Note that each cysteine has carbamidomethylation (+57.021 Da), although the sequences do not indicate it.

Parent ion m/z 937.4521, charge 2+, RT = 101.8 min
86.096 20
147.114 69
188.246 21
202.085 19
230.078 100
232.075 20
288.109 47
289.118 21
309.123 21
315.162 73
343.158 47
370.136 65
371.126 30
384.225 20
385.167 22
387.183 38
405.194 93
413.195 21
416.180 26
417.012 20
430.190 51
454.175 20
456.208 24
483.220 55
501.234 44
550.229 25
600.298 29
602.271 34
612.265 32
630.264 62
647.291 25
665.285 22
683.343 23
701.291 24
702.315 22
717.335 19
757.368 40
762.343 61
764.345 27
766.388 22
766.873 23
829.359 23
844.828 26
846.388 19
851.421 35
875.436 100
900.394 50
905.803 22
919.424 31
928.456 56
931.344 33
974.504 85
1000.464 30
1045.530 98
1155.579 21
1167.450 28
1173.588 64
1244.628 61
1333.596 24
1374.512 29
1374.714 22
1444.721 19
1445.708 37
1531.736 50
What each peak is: 147.114 y1 +K, 405.194 y3 +EE, 762.343 y6 +DEI, 875.436 y7 +I, 974.504 y8 +V, 1045.530 y9 +A, 1173.588 y10 +Q, 1244.628 y11 +A, 1444.721 y13 +AE, 1531.736 y14 +S, 766.388 y14 2+, 851.421 y16 2+ +GL, 230.078 b3 +DGG, 343.158 b4 +L, 430.190 b5 +S, 501.234 b6 +A, 630.264 b7 +E, 701.291 b8 +A, 829.359 b9 +Q, 900.394 b10 +A, 387.183 y3-H2O, 1155.579 y10-H2O, 757.368 y14-H2O 2+, 483.220 b6-H2O, 612.265 b7-H2O, 202.085 a3, 315.162 a4, 602.271 a7, 928.456 p-H2O 2+, 86.096 immonium L/I
Likeliest peptide: DGGLSAEAQAVIDEIEEK
Confidence: 99%
PTMs: none | Error: -3.0 ppm | Backbone bonds with an ion: 13 of 17 | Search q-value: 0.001 | Peptide ends: one end was not made by the enzyme

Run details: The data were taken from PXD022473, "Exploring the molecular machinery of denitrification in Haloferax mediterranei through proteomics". Species: Haloferax mediterranei ATCC 33500. Recorded for this sample: strain: R-4 (ATCC 33500); material: membrane fraction (detergent micelles); genotype: wild type; treatment: anaerobic with 50 mM nitrate (denitrifying); time: 6 days anaerobic incubation; medium: 20% salt water with 0.5% yeast extract; extract: Triton X-100 solubilised membrane proteins; method: reversed-phase peptide LC, positive ESI QTOF, Auto MS/MS. Peptides were produced with trypsin as the protease. Fragmentation technique: CID.